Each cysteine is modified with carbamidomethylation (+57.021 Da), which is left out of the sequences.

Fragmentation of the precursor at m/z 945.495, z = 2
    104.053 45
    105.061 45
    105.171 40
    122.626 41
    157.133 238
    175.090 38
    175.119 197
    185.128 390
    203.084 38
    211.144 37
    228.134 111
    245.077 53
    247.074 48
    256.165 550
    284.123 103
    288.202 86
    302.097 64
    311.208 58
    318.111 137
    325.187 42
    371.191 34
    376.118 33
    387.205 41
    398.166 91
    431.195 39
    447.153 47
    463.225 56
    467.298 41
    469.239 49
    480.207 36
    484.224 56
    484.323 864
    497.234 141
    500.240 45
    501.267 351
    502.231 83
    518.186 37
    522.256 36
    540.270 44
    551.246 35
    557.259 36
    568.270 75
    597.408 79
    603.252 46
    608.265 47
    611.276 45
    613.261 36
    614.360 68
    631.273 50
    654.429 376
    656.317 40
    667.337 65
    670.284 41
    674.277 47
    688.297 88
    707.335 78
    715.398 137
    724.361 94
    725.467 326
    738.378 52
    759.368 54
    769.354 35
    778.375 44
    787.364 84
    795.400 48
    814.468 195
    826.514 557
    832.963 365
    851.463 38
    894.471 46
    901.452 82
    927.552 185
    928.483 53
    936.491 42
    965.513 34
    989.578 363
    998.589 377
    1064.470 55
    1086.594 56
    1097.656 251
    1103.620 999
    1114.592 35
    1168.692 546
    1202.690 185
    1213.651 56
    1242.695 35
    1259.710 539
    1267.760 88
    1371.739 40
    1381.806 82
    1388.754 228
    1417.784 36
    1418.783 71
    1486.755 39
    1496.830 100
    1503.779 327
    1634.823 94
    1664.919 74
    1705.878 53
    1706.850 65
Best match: ALAMDEGVNYTAGLPVIR [99%]
PTMs: none
Explained intensity: 60%
Cleavages seen: 15 of 17
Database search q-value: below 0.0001
Measured neutral mass: 1888.975 Da
Ions assigned: [(104.053, "immonium M"), (157.133, "a2"), (175.090, "internal-AM-28"), (175.119, "y1"), (185.128, "b2"), (203.084, "internal-AM"), (211.144, "internal-LP"), (245.077, "internal-DE"), (247.074, "internal-MD"), (256.165, "b3"), (288.202, "y2"), (302.097, "internal-DEG"), (318.111, "internal-AMD"), (376.118, "internal-MDE"), (387.205, "b4"), (431.195, "internal-LAMD"), (447.153, "internal-AMDE"), (467.298, "y4-17"), (484.224, "b5-18"), (484.323, "y4"), (502.231, "b5"), (597.408, "y5"), (613.261, "b6-18"), (631.273, "b6"), (654.429, "y6"), (670.284, "b7-18"), (688.297, "b7"), (725.467, "y7"), (759.368, "a8"), (769.354, "b8-18"), (787.364, "b8"), (826.514, "y8"), (901.452, "y17-17^2+"), (936.491, "precursor-18^2+"), (989.578, "y9"), (1064.470, "b10"), (1086.594, "y10-17"), (1103.620, "y10"), (1202.690, "y11"), (1259.710, "y12"), (1388.754, "y13"), (1486.755, "y14-17"), (1503.779, "y14"), (1634.823, "y15")]

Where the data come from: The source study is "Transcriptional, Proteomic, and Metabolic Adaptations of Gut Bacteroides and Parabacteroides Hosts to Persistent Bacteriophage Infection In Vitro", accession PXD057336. The peptides result from digestion with trypsin. Instrument: Orbitrap Exploris 480 (fragmentation by HCD).